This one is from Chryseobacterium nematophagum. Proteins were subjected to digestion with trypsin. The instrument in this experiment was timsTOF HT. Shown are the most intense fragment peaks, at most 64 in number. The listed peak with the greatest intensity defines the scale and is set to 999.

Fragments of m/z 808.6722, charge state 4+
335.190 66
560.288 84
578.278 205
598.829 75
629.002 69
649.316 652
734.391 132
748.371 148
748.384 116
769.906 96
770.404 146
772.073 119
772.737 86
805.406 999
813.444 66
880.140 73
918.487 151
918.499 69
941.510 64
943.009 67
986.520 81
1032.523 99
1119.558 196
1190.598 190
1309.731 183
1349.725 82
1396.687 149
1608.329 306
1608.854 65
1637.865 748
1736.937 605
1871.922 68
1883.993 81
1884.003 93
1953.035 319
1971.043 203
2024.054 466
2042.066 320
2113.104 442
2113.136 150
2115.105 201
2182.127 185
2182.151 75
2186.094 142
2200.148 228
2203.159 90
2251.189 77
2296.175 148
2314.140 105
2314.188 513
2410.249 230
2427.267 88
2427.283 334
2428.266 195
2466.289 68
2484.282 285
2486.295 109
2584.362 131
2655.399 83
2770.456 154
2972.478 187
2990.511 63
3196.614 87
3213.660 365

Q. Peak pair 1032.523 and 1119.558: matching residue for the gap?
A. The two peaks differ by 87.035; this matches serine (S), residue mass 87.032.

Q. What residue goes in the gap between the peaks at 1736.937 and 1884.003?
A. A residue mass of 147.068, that of phenylalanine (F), matches the observed gap of 147.066.

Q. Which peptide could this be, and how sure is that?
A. IKPSTVHSAFQIDNVVFSAASNLGVADQTKS (very high)

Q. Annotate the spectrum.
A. y3 335.190; y11++ 560.288; y5 578.278; b11++ 598.829; y6 649.316; y15++ 748.371; y7 748.384; b14++ 769.906; b14++ 13C 770.404; b22+++ 772.073; y8 805.406; y9 918.487; y10 1032.523; y11 1119.558; y12 1190.598; b12 1309.731; b15 1637.865; b16 1736.937; b17 1884.003; b18-H2O 1953.035; b18 1971.043; b19-H2O 2024.054; b19 2042.066; b20 2113.104; b21-H2O 2182.127; b21 2200.148; b22-H2O 2296.175; b22 2314.188; b23-NH3 2410.249; b23 2427.267; b23 13C 2428.266; b24-H2O 2466.289; b24 2484.282; y29-H2O 2972.478; y29 2990.511

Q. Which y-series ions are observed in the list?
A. y3, y5, y6, y7, y8, y9, y10, y11, y12, y15 and y29.

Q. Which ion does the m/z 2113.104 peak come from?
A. At m/z 2113.104: b20, corresponding to the first 20 residues (IKPSTVHSAFQIDNVVFSAA), charge 1+.